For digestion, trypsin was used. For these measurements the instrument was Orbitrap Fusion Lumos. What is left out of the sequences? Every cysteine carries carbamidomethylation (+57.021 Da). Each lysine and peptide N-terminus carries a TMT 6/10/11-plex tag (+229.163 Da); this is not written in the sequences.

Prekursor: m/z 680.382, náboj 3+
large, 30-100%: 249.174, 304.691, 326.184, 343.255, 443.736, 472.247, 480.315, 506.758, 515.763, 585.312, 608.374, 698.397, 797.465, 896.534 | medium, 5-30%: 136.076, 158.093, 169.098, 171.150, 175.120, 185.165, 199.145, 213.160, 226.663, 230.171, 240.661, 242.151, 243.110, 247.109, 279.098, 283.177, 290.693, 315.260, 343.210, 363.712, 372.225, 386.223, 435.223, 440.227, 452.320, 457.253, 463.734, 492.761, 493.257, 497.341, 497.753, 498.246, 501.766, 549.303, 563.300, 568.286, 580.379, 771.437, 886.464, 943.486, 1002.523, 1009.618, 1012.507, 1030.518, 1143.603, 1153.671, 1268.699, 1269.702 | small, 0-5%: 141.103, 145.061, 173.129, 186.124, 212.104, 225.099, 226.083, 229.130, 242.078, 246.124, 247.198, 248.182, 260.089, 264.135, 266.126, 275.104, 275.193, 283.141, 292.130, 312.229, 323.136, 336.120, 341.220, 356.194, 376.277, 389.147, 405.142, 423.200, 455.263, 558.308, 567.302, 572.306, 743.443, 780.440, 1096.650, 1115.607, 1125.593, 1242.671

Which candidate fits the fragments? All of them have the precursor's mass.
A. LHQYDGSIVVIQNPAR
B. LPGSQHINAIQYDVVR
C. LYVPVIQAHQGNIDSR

Best fit: A

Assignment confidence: confident
Fragment ions: 175.120: y1, 343.210: y3, 457.253: y4, 229.130: y4^2+, 585.312: y5, 698.397: y6, 797.465: y7, 896.534: y8, 1009.618: y9, 1096.650: y10, 1153.671: y11, 1268.699: y12, 343.255: b1, 480.315: b2, 240.661: b2^2+, 608.374: b3, 304.691: b3^2+, 771.437: b4, 386.223: b4^2+, 886.464: b5, 443.736: b5^2+, 943.486: b6, 472.247: b6^2+, 1030.518: b7, 515.763: b7^2+, 1143.603: b8, 572.306: b8^2+, 1242.671: b9, 158.093: y1-17, 326.184: y3-17, 440.227: y4-17, 568.286: y5-17, 780.440: y7-17, 435.223: b5-17^2+, 463.734: b6-17^2+, 1012.507: b7-18, 506.758: b7-18^2+, 1125.593: b8-18, 563.300: b8-18^2+, 315.260: a1, 452.320: a2, 580.379: a3, 743.443: a4, 1002.523: a7, 1115.607: a8, 141.103: internal PA-28, 145.061: internal GS, 169.098: internal PA, 171.150: internal VV-28, 185.165: internal IV-28, 199.145: internal VV, 212.104: internal NP, 213.160: internal IV, 242.078: internal DGS-18, 242.151: internal IQ, 243.110: internal QN, 260.089: internal DGS, 264.135: internal QY-28, 266.126: internal HQ, 279.098: internal YD, 283.141: internal NPA, 292.130: internal QY, 312.229: internal IVV, 336.120: internal YDG, 341.220: internal VIQ, 356.194: internal IQN, 455.263: internal VIQN, 136.076: Imm-Y, 230.171: tag ion, 1269.702: y12 13C